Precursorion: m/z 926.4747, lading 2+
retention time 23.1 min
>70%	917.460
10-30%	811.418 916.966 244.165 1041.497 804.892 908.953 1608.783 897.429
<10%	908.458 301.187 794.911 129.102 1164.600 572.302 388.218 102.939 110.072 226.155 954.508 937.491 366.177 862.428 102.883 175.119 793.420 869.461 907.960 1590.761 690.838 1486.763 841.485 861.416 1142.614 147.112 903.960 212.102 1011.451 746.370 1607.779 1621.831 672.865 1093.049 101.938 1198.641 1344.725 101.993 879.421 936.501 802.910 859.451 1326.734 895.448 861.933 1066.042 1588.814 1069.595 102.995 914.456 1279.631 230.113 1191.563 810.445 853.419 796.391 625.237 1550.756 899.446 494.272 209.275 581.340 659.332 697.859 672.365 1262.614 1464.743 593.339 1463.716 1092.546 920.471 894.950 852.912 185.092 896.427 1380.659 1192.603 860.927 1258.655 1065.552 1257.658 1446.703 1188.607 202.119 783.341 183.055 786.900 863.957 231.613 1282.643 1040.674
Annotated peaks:
147.112: y1+
244.165: y2+
841.485: y7+
1069.595: y9+
1198.641: y10+
1326.734: y11+
1486.763: y12+
366.177: b3+
783.341: b6+
896.427: b7+
1011.451: b8+
1608.783: b13+
804.892: b13++
853.419: b14++
129.102: y1-H2O+
226.155: y2-H2O+
1590.761: b13-H2O+
917.460: prec-H2O++
110.072: imm. H
Peptide candidates: {"DIHC[Carbamidomethyl]KEIDLVNRDPK": "confident"}
Calculated monoisotopic mass: 1850.9309 Da
Precursor error: +2.1 ppm
Cleavages seen: 8 of 14
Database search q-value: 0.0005
Protein: Caveolin-3 (CAV3, P56539)
Residues: 16-30
Neutral mass: 1850.935 Da
Order taken from the database: D1-H3, L9-D13

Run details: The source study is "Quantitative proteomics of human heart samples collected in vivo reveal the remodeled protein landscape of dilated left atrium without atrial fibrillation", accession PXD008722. The specimen is from Homo sapiens. Conditions of this sample: material: right atrium biopsy; clinical group: mitral valve regurgitation; fraction: 12. The proteins underwent trypsin digestion. The mass spectrometer used was Q Exactive, with HCD as the fragmentation method.